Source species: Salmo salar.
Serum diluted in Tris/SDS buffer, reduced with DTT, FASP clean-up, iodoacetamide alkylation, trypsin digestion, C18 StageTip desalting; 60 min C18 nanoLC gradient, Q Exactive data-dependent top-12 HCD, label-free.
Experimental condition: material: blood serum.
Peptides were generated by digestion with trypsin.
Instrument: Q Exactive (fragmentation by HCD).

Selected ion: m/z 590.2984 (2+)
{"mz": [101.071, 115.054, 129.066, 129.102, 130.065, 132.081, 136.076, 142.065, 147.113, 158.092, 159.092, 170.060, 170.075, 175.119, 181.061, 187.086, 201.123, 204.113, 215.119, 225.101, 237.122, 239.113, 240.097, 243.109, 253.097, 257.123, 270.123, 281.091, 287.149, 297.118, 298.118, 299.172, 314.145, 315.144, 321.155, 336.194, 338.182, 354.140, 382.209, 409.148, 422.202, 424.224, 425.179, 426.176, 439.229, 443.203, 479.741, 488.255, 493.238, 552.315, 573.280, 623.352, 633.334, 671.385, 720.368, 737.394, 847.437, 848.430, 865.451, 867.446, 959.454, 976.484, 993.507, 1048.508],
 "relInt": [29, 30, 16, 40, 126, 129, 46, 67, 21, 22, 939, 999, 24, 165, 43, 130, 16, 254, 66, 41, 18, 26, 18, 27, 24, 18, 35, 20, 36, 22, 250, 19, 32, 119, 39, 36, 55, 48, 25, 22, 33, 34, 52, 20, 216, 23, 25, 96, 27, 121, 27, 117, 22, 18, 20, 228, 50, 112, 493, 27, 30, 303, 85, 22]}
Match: WQQNAITYR (near certain, 99%)
Mods: none
Calculated mass: 1178.5833 Da
Bonds covered: 8 of 8
Measured neutral mass: 1178.582 Da
Peak annotations: 101.07 [imm(Q)]; 136.08 [imm(Y)]; 158.09 [y1-NH3]; 159.09 [imm(W)]; 175.12 [y1]; 243.11 [int(QN)]; 257.12 [int(QQ)]; 287.15 [a2]; 298.12 [b2-NH3]; 299.17 [int(NAI)]; 314.15 [int(QNA)]; 315.14 [b2]; 321.16 [y2-NH3]; 338.18 [y2]; 422.20 [y3-NH3]; 424.22 [y7-H2O^2+]; 426.18 [b3-NH3]; 439.23 [y3]; 443.20 [b3]; 488.26 [y8-H2O^2+]; 552.32 [y4]; 623.35 [y5]; 720.37 [y6-NH3]; 737.39 [y6]; 847.44 [y7-H2O]; 848.43 [y7-NH3]; 865.45 [y7]; 976.48 [y8-NH3]; 993.51 [y8]